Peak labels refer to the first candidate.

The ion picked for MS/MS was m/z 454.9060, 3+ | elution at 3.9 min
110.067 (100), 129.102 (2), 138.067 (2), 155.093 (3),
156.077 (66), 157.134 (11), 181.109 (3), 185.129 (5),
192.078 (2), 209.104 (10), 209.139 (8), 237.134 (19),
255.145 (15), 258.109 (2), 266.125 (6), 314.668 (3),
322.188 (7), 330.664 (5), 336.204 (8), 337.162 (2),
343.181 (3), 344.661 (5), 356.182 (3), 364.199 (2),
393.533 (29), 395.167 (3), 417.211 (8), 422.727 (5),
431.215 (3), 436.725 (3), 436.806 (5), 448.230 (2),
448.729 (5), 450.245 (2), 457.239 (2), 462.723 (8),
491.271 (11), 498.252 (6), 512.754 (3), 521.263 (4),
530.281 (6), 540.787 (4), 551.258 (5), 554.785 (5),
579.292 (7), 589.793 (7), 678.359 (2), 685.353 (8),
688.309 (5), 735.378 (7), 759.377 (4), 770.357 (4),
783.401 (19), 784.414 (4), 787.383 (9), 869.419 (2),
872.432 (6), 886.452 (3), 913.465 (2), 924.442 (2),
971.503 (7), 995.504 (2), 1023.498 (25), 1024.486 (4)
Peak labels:
| m/z | ion |
|---|---|
| 156.077 | y1 |
| 393.533 | y10+++ |
| 1023.498 | y9-H2O |
| 237.134 | y2-H2O |
| 255.145 | y2 |
| 157.134 | a2 |
| 491.271 | y4 |
| 209.104 | int. AH |
| 417.211 | y11+++ |
| 685.353 | y6 |
| 336.204 | int. VHV |
| 579.292 | b5 |
| 971.503 | b9 |
| 322.188 | b3 |
| 735.378 | b7 |
| 589.793 | y10++ |
| 266.125 | int. HQ |
| 872.432 | b8 |
| 554.785 | b10++ |
| 185.129 | b2 |
| 784.414 | y7 |
| 521.263 | y9++ |
| 1024.486 | y9-NH3 |
| 343.181 | y6++ |
| 431.215 | int. GHVH |
| 181.109 | int. AH-CO |
| 395.167 | int. HQE |
| 512.754 | y9-NH3++ |
| 436.725 | b8++ |
| 314.668 | y5++ |
| 913.465 | y8 |
| 448.230 | y8-H2O++ |
| 450.245 | b4 |
| 678.359 | b6 |
| 138.067 | y1-H2O |
| 457.239 | y8++ |
| 337.162 | int. AHQ |
| 258.109 | int. QE |
Matches: {"LAHQEVGHVHVH": "99%"}
Calculated mass: 1361.6953 Da
Intensity explained: 59%
Backbone bonds with an ion: 11 of 11
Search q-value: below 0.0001
Organism: Sordaria macrospora
Specificity: one end was not made by the enzyme

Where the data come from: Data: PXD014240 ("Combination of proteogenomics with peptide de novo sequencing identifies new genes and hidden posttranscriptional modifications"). The sample is from Sordaria macrospora. Conditions of this sample: strain: R19027 (wild type); genotype: wild type; genome: PRJNA391581; material: mycelium; time: 7 days; medium: BMM liquid medium; method: trypsin digestion, pH 8. Protein digestion was performed with trypsin.